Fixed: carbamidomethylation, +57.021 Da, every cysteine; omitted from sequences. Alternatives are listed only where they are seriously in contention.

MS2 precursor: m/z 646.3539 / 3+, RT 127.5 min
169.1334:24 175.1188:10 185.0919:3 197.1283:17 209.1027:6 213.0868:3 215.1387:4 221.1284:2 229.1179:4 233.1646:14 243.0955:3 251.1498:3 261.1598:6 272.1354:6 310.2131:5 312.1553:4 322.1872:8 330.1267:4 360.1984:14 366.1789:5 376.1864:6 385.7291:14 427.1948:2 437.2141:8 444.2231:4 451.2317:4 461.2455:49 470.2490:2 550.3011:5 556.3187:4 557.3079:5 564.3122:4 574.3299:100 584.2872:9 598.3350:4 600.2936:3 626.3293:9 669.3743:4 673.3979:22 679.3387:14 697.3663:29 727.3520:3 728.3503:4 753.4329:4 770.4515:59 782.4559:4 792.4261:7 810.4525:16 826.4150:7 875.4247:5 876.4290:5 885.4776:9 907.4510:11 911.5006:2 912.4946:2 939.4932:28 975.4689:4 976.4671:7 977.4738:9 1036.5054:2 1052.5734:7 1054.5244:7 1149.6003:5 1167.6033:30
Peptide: LFDIHAIEIDPVLTANR
P(correct): 99%
Precursor mass error: -1.0 ppm
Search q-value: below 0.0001
From protein: Hydrolase, haloacid dehalogenase-like family (Bd2040, Q6MLH1)
Measured neutral mass: 1936.040 Da
Order taken from the database: L1-F2, I4-H5, A15-N16
Labelled peaks: 574.3299 is y5 | 770.4515 is y7 | 461.2455 is y4 | 1167.6033 is b10 | 697.3663 is b6 | 939.4932 is b8 | 169.1334 is int PV-CO | 673.3979 is y6 | 197.1283 is int PV | 810.4525 is b7 | 385.7291 is y7²⁺ | 233.1646 is a2 | 360.1984 is y3 | 175.1188 is y1 | 626.3293 is b5 | 885.4776 is y8 | 322.1872 is int IHA | 437.2141 is int DIHA | 1052.5734 is b9 | 272.1354 is y2-NH3 | 261.1598 is b2 | 376.1864 is b3 | 209.1027 is int HA | 557.3079 is y5-NH3 | 310.2131 is int PVL | 366.1789 is int DIH | 1149.6003 is b10-H2O | 451.2317 is int HAIE | 312.1553 is int DPV | 556.3187 is y5-H2O | 598.3350 is a5 | 215.1387 is int LT | 669.3743 is a6 | 444.2231 is y4-NH3 | 229.1179 is int DI | 782.4559 is a7 | 185.0919 is int DP-CO | 213.0868 is int DP | 251.1498 is int IH | 911.5006 is a8 | 470.2490 is b8²⁺

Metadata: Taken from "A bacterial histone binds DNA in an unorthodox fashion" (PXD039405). Proteins were proteolysed with trypsin. Fragmentation: HCD.